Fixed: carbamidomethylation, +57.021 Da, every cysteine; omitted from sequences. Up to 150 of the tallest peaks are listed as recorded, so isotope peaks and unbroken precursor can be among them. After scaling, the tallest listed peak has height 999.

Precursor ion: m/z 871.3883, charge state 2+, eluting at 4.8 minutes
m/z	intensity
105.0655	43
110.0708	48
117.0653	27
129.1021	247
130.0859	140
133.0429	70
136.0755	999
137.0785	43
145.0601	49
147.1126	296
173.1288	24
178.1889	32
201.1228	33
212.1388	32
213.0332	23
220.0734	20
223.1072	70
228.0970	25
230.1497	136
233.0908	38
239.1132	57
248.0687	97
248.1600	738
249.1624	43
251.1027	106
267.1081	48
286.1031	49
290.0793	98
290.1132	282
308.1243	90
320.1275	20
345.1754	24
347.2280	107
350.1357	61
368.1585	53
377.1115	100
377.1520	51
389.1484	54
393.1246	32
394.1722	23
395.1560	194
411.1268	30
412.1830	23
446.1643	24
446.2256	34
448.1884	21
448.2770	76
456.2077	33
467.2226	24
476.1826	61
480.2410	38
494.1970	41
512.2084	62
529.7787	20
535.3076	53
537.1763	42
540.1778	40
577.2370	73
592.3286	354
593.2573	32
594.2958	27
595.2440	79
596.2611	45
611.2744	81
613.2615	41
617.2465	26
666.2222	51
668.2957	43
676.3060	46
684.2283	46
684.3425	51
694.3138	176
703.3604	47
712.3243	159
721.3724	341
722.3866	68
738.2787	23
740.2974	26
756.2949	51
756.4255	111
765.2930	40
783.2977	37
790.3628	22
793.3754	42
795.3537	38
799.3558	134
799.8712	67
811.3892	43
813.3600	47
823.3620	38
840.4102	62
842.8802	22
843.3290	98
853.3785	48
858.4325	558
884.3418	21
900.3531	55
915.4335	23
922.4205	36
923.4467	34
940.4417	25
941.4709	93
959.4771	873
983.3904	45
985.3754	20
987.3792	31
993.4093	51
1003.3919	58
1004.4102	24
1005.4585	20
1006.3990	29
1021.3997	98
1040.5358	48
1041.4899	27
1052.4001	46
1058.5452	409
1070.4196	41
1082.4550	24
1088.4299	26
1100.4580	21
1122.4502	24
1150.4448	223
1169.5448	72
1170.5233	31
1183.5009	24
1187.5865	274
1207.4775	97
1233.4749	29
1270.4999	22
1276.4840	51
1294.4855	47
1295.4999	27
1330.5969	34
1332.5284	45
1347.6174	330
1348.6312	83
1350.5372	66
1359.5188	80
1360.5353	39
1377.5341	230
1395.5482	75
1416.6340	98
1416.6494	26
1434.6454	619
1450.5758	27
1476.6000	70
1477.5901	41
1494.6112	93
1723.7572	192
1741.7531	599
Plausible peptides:
1. GSYSCEVTHEGSTVTK (prob. 0.99)
PTMs: only the fixed ones
Intensity explained: 72%
Bond coverage: 15 of 15
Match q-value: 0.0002
Stretches of unproven order: none
Labelled peaks: imm H 110.0708, a2 117.0653, y1-H2O 129.1021, y1-NH3 130.0859, imm C(cam) 133.0429, imm Y 136.0755, imm Y M+1 137.0785, b2 145.0601, y1 147.1126, internal-VT-CO 173.1288, internal-VT 201.1228, internal-SC-CO 220.0734, internal-SY-CO 223.1072, y2-H2O 230.1497, internal-SY-H2O 233.0908, internal-TH 239.1132, internal-SC 248.0687, y2 248.1600, y2 M+1 249.1624, internal-SY 251.1027, internal-HE 267.1081, internal-CE 290.0793, b3-H2O 290.1132, b3 308.1243, internal-GSTV 345.1754, y3 347.2280, internal-THE 368.1585, internal-SCE 377.1115, internal-CEV 389.1484, b4 395.1560, y4 448.2770, internal-EVTH 467.2226, internal-SCEV 476.1826, y9++ 480.2410, y10++ 529.7787, y5 535.3076, b5-H2O 537.1763, internal-YSCE 540.1778, y6 592.3286, y11++ 594.2958, b6-H2O 666.2222, b6 684.2283, y7-H2O 703.3604, y7 721.3724, b7-H2O 765.2930, b7 783.2977, y14-H2O++ 790.3628, y14++ 799.3558, y8-H2O 840.4102, y15++ 842.8802, y8 858.4325, b8 884.3418, y9-H2O 941.4709, y9 959.4771, a9 993.4093, b9-H2O 1003.3919, b9 1021.3997, y10-H2O 1040.5358, y10 1058.5452, a10 1122.4502, b10 1150.4448, y11 1187.5865, b11 1207.4775, b12-H2O 1276.4840, b12 1294.4855, b12 M+1 1295.4999, y12-NH3 1330.5969, y12 1347.6174, y12 M+1 1348.6312, b13-H2O 1377.5341, b13 1395.5482, y13-H2O 1416.6340, y13 1434.6454, b14-H2O 1476.6000, b14 1494.6112

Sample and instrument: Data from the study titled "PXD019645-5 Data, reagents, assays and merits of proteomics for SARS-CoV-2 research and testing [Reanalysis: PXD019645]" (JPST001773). Digested with trypsin. Spectra were acquired on Orbitrap Fusion Lumos.